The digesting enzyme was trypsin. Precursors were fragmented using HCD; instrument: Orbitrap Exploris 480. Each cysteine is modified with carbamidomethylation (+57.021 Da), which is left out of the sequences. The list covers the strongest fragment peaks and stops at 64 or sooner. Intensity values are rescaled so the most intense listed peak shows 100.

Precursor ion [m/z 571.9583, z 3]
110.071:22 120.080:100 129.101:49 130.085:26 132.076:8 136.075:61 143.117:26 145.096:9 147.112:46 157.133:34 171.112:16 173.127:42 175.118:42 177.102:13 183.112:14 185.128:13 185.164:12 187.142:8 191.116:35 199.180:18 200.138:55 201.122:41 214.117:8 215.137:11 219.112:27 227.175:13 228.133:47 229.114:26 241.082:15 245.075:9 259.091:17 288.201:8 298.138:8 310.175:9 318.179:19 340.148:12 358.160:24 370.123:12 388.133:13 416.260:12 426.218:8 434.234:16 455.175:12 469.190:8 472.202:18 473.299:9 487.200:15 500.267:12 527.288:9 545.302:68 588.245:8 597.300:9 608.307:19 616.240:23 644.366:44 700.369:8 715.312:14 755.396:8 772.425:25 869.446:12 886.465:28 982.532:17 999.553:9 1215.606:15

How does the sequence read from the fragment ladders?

Since the precursor at m/z 571.9583 has charge 3+, its neutral mass is 1712.853 Da.

Reading from the C-terminal end, the y series starts at water plus a proton (19.018):
y1 175.118: +156.100 = R
y2 288.201: +113.083 = L/I
y3 416.260: +128.059 = Q
y4 545.302: +129.042 = E
y5 644.366: +99.064 = V
y6 772.425: +128.059 = Q
y7 886.465: +114.040 = N
y8 999.553: +113.088 = L/I
Delta mass, final y ion to intact peptide (MH+): 714.31 = an unassigned stretch

b series, N-terminal residue first, counted from a proton (1.007):
b2 229.114: +228.107 = maybe D + L/I, or E + V, or M + P; order not shown
b3 358.160: +129.046 = E
b4 487.200: +129.040 = E
b5 616.240: +129.040 = E
b6 715.312: +99.072 = V

Putting the steps together: {228.107}EEEVLNQVEQLR. This is not a full sequence. Leu and Ile weigh the same, so both are written L.

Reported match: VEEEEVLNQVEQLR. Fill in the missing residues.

Gap 228.107 -> VE (228.111)
Calculated mass 1712.858 Da; observed 1712.853 Da.

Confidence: secure
Interpreted peaks:
mz,ion
175.118,y1+
201.122,a2+
229.114,b2+
288.201,y2+
340.148,b3-H2O+
358.160,b3+
370.123,internal EEE-H2O
388.133,internal EEE
416.260,y3+
469.190,b4-H2O+
487.200,b4+
527.288,y4-H2O+
545.302,y4+
588.245,a5+
616.240,b5+
644.366,y5+
715.312,b6+
755.396,y6-NH3+
772.425,y6+
869.446,y7-NH3+
886.465,y7+
982.532,y8-NH3+
999.553,y8+